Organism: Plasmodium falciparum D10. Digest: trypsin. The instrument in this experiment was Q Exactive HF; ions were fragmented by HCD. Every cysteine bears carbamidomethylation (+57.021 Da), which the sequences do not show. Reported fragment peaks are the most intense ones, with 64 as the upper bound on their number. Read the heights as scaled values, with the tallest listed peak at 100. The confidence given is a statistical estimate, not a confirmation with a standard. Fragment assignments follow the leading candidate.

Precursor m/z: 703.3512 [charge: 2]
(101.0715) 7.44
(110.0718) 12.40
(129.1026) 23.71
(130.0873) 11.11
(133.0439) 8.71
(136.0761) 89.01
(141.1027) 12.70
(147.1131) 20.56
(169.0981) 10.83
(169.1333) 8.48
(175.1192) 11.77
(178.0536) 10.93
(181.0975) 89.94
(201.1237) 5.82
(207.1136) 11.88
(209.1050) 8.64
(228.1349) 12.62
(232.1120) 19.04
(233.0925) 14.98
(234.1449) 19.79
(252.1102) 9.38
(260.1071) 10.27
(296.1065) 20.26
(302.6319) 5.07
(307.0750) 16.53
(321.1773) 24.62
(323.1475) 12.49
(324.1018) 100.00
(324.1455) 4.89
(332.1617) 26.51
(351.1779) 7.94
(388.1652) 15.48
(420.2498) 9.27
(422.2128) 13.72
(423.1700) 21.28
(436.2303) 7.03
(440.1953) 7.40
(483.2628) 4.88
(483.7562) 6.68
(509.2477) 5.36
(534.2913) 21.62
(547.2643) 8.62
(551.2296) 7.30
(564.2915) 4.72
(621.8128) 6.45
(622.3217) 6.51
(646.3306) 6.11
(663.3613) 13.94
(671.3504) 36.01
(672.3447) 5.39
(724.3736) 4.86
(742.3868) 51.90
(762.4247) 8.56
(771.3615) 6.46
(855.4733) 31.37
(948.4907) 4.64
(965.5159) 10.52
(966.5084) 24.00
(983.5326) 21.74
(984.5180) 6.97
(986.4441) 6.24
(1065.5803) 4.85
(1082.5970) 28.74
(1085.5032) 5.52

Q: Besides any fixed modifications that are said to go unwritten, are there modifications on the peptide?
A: No, none to report.

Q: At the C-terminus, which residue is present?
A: That is lysine (K).

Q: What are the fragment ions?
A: 324.1018: b2; 136.0761: imm Y; 742.3868: y7; 671.3504: y6; 855.4733: y8; 1082.5970: y10; 321.1773: y3; 966.5084: y9-17; 129.1026: y1-18; 983.5326: y9; 534.2913: y5; 423.1700: b3; 147.1131: y1; 296.1065: a2; 234.1449: y2; 232.1120: CV-28 internal; 388.1652: CVQ internal; 422.2128: AHNV internal; 228.1349: VQ internal; 323.1475: AHN internal; 110.0718: imm H; 130.0873: y1-17; 965.5159: y9-18; 260.1071: CV internal; 252.1102: HN internal; 420.2498: y4; 133.0439: imm C(cam); 209.1050: AH internal; 351.1779: HNV internal; 101.0715: imm Q; 551.2296: b4; 436.2303: IAHN internal; 483.7562: y9-17^2; 621.8128: y11^2; 986.4441: b8; 483.2628: y9-18^2; 724.3736: y7-18; 1065.5803: y10-17

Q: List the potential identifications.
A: YCVQIAHNVSSK, 99%

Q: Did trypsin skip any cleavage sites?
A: No, none.

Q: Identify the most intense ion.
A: Peak at m/z 324.1018, assigned b2: the first 2 residues (YC), charge 1+.

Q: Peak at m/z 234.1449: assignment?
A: The signal at m/z 234.1449 is annotated y2: the last 2 residues (SK), charge 1+.